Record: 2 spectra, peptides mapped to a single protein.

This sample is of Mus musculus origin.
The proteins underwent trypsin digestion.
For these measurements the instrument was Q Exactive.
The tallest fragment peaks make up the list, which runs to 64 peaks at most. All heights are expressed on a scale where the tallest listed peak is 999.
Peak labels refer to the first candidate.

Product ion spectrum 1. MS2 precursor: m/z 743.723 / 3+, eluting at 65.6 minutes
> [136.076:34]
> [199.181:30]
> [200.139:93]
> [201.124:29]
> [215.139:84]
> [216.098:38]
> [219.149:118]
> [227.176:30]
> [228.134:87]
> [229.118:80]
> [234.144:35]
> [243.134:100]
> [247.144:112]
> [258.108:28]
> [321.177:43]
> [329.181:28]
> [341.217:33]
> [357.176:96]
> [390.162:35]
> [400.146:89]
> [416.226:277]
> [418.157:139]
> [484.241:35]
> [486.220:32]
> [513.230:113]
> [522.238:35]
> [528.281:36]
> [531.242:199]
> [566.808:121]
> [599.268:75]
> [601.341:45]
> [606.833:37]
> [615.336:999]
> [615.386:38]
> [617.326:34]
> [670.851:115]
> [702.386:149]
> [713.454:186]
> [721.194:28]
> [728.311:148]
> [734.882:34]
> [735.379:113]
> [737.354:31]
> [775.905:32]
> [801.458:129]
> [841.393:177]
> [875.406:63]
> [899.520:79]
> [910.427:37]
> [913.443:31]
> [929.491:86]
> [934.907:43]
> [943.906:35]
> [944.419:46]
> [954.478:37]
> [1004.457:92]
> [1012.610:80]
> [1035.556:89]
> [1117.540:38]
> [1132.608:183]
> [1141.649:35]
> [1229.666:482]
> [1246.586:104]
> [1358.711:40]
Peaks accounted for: 615.336 (y11²⁺) | 1229.666 (y11) | 416.226 (y4) | 531.242 (b6) | 1132.608 (y10) | 702.386 (y6) | 418.157 (b5) | 801.458 (y7) | 566.808 (y10²⁺) | 219.149 (internal FV-CO) | 670.851 (y12-H2O²⁺) | 513.230 (b6-H2O) | 735.379 (y13-NH3²⁺) | 247.144 (internal FV) | 357.176 (internal VQE) | 200.139 (internal VQ-CO) | 1035.556 (y9) | 400.146 (b5-H2O) | 228.134 (internal VQ) | 601.341 (y5) | 1358.711 (y12) | 216.098 (internal SGA) | 528.281 (internal PPSFV) | 390.162 (a5) | 734.882 (y13-H2O²⁺) | 341.217 (internal IVQ) | 199.181 (internal LI-CO) | 227.176 (internal LI) | 201.124 (internal VT) | 329.181 (internal SGAL) | 258.108 (internal QE)
Matches:
  DSSGALIVQEPPSFVTK(+57.02)PGSR [fairly high]

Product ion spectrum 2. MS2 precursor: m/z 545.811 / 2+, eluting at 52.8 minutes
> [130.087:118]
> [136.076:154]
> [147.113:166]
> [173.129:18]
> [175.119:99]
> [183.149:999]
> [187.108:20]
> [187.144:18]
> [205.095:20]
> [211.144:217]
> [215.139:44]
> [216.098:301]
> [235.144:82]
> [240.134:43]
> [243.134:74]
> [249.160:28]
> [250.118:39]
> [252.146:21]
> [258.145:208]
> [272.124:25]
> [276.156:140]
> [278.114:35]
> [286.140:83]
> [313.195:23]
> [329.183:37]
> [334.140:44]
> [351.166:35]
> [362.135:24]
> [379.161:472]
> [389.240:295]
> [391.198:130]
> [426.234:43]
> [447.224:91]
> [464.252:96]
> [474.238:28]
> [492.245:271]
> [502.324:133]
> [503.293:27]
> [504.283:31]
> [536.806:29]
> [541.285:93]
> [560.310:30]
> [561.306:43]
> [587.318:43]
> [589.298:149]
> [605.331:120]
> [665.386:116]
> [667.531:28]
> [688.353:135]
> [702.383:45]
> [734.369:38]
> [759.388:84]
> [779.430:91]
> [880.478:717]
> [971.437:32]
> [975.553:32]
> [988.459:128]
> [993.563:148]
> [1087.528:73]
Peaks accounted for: 183.149 (a2) | 880.478 (y7) | 379.161 (internal TNY) | 216.098 (internal TN) | 389.240 (y3) | 492.245 (internal ITNY) | 211.144 (b2) | 258.145 (y2-H2O) | 147.113 (y1) | 136.076 (Y immonium) | 589.298 (b5) | 993.563 (y8) | 276.156 (y2) | 502.324 (y4) | 391.198 (internal NYI) | 130.087 (y1-NH3) | 665.386 (y5) | 779.430 (y6) | 243.134 (internal LE) | 702.383 (b6) | 215.139 (internal IT) | 561.306 (a5) | 426.234 (b4) | 250.118 (internal NY-CO) | 329.183 (internal ITN) | 278.114 (internal NY) | 975.553 (y8-H2O) | 504.283 (internal NYIL) | 536.806 (precursor-H2O²⁺) | 187.144 (internal IT-CO)
Matches:
  PITNYILEK [high]

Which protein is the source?
Titin (Ttn, A2ASS6).